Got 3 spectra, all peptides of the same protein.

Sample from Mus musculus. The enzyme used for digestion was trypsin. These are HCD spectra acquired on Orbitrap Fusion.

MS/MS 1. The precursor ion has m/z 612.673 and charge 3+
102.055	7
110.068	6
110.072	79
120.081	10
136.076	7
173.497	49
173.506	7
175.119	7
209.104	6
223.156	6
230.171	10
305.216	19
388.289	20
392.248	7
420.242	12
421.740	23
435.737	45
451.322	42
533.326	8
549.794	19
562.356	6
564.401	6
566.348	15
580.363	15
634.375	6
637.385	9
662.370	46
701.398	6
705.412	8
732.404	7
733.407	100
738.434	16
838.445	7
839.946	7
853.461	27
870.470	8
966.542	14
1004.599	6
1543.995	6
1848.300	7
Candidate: (tmtpro)-DLEAHIDTAN(deam)K(tmtpro)
Assignment confidence: firm
Peaks accounted for:
102.055	7	E immonium
110.068	6	n/a
110.072	79	H immonium
120.081	10	n/a
136.076	7	n/a
173.497	49	n/a
173.506	7	n/a
175.119	7	n/a
209.104	6	internal AH
223.156	6	n/a
230.171	10	n/a
305.216	19	whole tag
388.289	20	n/a
392.248	7	a1
420.242	12	b1
421.740	23	n/a
435.737	45	b5^2
451.322	42	y1
533.326	8	b2
549.794	19	b7^2
562.356	6	n/a
564.401	6	n/a
566.348	15	y2
580.363	15	n/a
634.375	6	a3
637.385	9	y3
662.370	46	b3
701.398	6	n/a
705.412	8	a4
732.404	7	n/a
733.407	100	b4
738.434	16	y4
838.445	7	n/a
839.946	7	n/a
853.461	27	y5
870.470	8	b5
966.542	14	y6
1004.599	6	n/a
1543.995	6	n/a
1848.300	7	n/a

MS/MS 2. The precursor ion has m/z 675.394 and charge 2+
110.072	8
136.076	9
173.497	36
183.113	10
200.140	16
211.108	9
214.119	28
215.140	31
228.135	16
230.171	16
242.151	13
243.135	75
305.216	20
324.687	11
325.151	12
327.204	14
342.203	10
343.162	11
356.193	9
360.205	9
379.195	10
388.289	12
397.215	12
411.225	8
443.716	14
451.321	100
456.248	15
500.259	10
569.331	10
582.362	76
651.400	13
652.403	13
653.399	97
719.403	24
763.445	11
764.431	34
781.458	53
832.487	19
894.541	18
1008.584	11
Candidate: LEVNLQAMK(tmtpro)
Assignment confidence: firm
Peaks accounted for:
110.072	8	n/a
136.076	9	n/a
173.497	36	n/a
183.113	10	n/a
200.140	16	internal NL-CO
211.108	9	n/a
214.119	28	internal VN
215.140	31	a2
228.135	16	internal NL
230.171	16	n/a
242.151	13	internal LQ
243.135	75	b2
305.216	20	whole tag
324.687	11	n/a
325.151	12	internal EVN-H2O
327.204	14	internal VNL
342.203	10	b3
343.162	11	internal EVN
356.193	9	internal NLQ
360.205	9	n/a
379.195	10	n/a
388.289	12	n/a
397.215	12	n/a
411.225	8	n/a
443.716	14	n/a
451.321	100	y1
456.248	15	b4
500.259	10	n/a
569.331	10	b5
582.362	76	y2
651.400	13	n/a
652.403	13	n/a
653.399	97	y3
719.403	24	n/a
763.445	11	y4-H2O
764.431	34	y4-NH3
781.458	53	y4
832.487	19	n/a
894.541	18	y5
1008.584	11	y6

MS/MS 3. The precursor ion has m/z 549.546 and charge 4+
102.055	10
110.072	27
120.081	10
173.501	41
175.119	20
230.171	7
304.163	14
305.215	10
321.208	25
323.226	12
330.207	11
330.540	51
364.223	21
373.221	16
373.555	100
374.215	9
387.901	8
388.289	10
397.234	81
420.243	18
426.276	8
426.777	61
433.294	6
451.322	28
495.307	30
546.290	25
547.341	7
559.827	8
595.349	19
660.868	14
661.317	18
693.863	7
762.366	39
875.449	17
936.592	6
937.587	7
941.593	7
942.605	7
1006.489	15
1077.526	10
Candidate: (tmtpro)-N(deam)K(tmtpro)HEAMITDLEER
Assignment confidence: firm
Peaks accounted for:
102.055	10	E immonium
110.072	27	H immonium
120.081	10	n/a
173.501	41	n/a
175.119	20	y1
230.171	7	n/a
304.163	14	y2
305.215	10	whole tag
321.208	25	n/a
323.226	12	n/a
330.207	11	n/a
330.540	51	b3^3
364.223	21	n/a
373.221	16	n/a
373.555	100	b4^3
374.215	9	n/a
387.901	8	n/a
388.289	10	n/a
397.234	81	b5^3
420.243	18	b1
426.276	8	n/a
426.777	61	b2^2
433.294	6	n/a
451.322	28	n/a
495.307	30	b3^2
546.290	25	y4
547.341	7	n/a
559.827	8	b4^2
595.349	19	b5^2
660.868	14	b6^2
661.317	18	y5
693.863	7	n/a
762.366	39	y6
875.449	17	y7
936.592	6	n/a
937.587	7	n/a
941.593	7	n/a
942.605	7	n/a
1006.489	15	y8
1077.526	10	y9

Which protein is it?
Myosin-9 (Myh9, Q8VDD5).